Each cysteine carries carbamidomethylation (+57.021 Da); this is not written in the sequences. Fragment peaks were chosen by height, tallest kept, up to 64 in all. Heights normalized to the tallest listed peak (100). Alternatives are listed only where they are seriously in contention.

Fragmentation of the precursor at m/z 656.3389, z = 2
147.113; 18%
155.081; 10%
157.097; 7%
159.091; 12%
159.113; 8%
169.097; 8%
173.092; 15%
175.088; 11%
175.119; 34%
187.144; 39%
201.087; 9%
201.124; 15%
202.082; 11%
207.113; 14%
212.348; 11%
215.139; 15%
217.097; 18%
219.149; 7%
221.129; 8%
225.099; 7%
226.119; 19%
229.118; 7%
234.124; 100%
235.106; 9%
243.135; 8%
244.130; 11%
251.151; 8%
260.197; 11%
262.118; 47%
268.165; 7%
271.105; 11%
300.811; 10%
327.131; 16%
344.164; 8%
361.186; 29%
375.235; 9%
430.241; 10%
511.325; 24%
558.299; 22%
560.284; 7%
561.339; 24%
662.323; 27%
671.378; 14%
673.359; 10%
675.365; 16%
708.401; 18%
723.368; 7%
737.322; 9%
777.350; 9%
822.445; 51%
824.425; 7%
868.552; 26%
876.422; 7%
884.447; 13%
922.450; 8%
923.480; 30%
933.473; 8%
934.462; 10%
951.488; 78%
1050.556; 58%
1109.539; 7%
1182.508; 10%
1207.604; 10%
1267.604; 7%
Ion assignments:
- 175.119: y1+ +R
- 375.235: y3+ +IS
- 561.339: y5+ +SV
- 708.401: y6+ +F
- 822.445: y7+ +N
- 951.488: y8+ +E
- 1050.556: y9+ +V
- 262.118: b2+ +NF
- 361.186: b3+ +V
- 933.473: y8-H2O+
- 934.462: y8-NH3+
- 344.164: b3-NH3+
- 234.124: a2+
- 201.124: int. IS
- 207.113: int. FS-CO
- 217.097: int. FS-H2O
- 229.118: int. VE
- 235.106: int. FS
Best hit: NFVENFSVISR
Reliability: high
Modified residues: none
Elemental formula: C59H90N16O18
Precursor mass error: +1.0 ppm
Bonds covered: 7 of 10
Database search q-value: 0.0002
From protein: Elongator complex protein 2 (Elp2, Q496Z0)
Protein's organism: Rattus norvegicus
Neutral mass: 1310.663 Da
Stretches of unproven order: N1-F2, S7-V8, I9-S10

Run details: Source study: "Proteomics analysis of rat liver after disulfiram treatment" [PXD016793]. The specimen is from Rattus norvegicus. The proteins had been digested by trypsin. MS2 spectra: HCD, acquired on Q Exactive.